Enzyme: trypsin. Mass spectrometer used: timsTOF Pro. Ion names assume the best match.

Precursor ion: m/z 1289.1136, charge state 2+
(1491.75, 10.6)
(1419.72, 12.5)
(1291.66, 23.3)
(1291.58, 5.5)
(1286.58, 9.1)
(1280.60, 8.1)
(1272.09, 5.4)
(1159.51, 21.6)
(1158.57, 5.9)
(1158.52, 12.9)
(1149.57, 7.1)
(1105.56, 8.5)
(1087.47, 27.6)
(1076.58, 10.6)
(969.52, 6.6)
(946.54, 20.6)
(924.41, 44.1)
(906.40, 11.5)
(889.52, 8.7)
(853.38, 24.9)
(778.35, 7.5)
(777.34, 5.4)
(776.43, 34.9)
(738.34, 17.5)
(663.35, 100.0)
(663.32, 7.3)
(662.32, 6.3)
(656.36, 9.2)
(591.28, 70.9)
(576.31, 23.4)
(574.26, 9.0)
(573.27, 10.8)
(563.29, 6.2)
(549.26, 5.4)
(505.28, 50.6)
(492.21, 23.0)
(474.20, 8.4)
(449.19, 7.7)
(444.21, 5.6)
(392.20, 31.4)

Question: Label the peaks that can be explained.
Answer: 392.20 is y3; 505.28 is y4; 576.31 is y5; 663.35 is y6; 776.43 is y7; 889.52 is y8; 946.54 is y9; 1291.66 is y12; 1419.72 is y13; 492.21 is b4; 591.28 is b5; 738.34 is b6; 853.38 is b7; 924.41 is b8; 1087.47 is b9; 1158.52 is b10; 1286.58 is b11; 1149.57 is y21-NH3++; 474.20 is b4-H2O; 573.27 is b5-H2O; 906.40 is b8-H2O; 1280.60 is precursor-NH3++

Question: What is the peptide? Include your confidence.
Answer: DFTQVFDAYAQSEEGLISALMNK, 99%

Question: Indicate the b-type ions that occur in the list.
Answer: b4, b5, b6, b7, b8, b9, b10 and b11.

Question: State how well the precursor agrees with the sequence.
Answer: The calculated value is m/z 1289.1125, and the resulting error is +0.8 ppm.

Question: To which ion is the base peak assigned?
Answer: What appears at m/z 663.35 is y6, namely the last 6 residues (SALMNK), charge 1+.

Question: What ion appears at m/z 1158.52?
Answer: Ion: b10. m/z: 1158.52. Corresponds to the first 10 residues (DFTQVFDAYA), charge 1+.